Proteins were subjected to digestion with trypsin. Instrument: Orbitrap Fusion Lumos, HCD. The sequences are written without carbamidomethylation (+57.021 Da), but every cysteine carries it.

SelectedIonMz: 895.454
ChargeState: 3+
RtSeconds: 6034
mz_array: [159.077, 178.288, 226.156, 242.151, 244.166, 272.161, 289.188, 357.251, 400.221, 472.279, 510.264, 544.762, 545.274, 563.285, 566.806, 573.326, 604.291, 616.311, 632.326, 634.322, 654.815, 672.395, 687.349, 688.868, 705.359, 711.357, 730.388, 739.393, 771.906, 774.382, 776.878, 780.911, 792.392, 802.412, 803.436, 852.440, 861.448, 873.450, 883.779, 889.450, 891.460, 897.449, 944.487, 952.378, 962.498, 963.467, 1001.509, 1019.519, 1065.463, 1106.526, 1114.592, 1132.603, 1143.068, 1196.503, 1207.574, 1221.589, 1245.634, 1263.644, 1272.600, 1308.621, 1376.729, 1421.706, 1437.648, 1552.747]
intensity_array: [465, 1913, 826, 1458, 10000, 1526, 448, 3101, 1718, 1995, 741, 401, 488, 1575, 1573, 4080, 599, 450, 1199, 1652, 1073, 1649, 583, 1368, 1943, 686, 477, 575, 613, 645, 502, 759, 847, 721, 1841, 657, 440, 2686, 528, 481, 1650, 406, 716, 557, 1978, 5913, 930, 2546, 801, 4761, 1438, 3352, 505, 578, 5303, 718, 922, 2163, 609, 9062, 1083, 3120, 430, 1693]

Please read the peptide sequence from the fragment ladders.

With m/z 895.454 and charge 3+, the precursor has a neutral mass of 2683.340 Da.

Take water plus a proton (19.018) as the start and read the y series from the C-terminus:
y2 244.166: +225.148 = a gap that fits K + P (order open)
y3 357.251: +113.085 = L/I
y4 472.279: +115.028 = D
y5 573.326: +101.047 = T
y6 672.395: +99.069 = V
y7 803.436: +131.041 = M
y8 963.467: +160.031 = C(+57.02)
y9 1106.526: +143.059 = E(+14.02)
y10 1207.574: +101.048 = T
y11 1308.621: +101.047 = T
y12 1421.706: +113.085 = L/I
y13 1552.747: +131.041 = M
Remaining mass between the last y ion and MH+: 1131.60 = a gap that this step does not resolve

b series from the N-terminal end, starting value H+ (1.007):
b2 159.077: +158.070 = a gap that fits A + S, or G + T (order open)
b3 272.161: +113.084 = L/I
b4 400.221: +128.060 = Q
b5 563.285: +163.064 = Y
b6 634.322: +71.037 = A
b7 705.359: +71.037 = A
b8 792.392: +87.033 = S
b9 891.460: +99.068 = V
b10 962.498: +71.038 = A
b11 1019.519: +57.021 = G
b12 1132.603: +113.084 = L/I
b13 1263.644: +131.041 = M
b14 1376.729: +113.085 = L/I

Sequence with mass gaps: <gap 158.070>LQYAASVAGLMLTTE[Methyl]CMVTDL<gap 225.148>. L stands for leucine or isoleucine, which have the same mass.

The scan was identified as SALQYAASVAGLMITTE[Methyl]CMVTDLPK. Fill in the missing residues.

158.070 Da is SA, whose residues add up to 158.069.
225.148 Da is PK, whose residues add up to 225.148.
Its calculated mass is 2683.327 Da, and the precursor gives 2683.340.

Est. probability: 90%
Ion assignments: 159.077 -> b_2; 226.156 -> y_2-H2O; 242.151 -> internal LQ; 244.166 -> y_2; 272.161 -> b_3; 357.251 -> y_3; 400.221 -> b_4; 472.279 -> y_4; 544.762 -> y_9-H2O++; 545.274 -> b_5-H2O; 563.285 -> b_5; 573.326 -> y_5; 604.291 -> y_10++; 616.311 -> b_6-H2O; 634.322 -> b_6; 654.815 -> y_11++; 672.395 -> y_6; 687.349 -> b_7-H2O; 705.359 -> b_7; 711.357 -> y_12++; 774.382 -> b_8-H2O; 776.878 -> y_13++; 792.392 -> b_8; 803.436 -> y_7; 873.450 -> b_9-H2O; 889.450 -> precursor-H2O+++; 891.460 -> b_9; 897.449 -> y_16++; 944.487 -> b_10-H2O; 962.498 -> b_10; 963.467 -> y_8; 1001.509 -> b_11-H2O; 1019.519 -> b_11; 1106.526 -> y_9; 1114.592 -> b_12-H2O; 1132.603 -> b_12; 1143.068 -> y_21++; 1207.574 -> y_10; 1245.634 -> b_13-H2O; 1263.644 -> b_13; 1308.621 -> y_11; 1376.729 -> b_14; 1421.706 -> y_12; 1552.747 -> y_13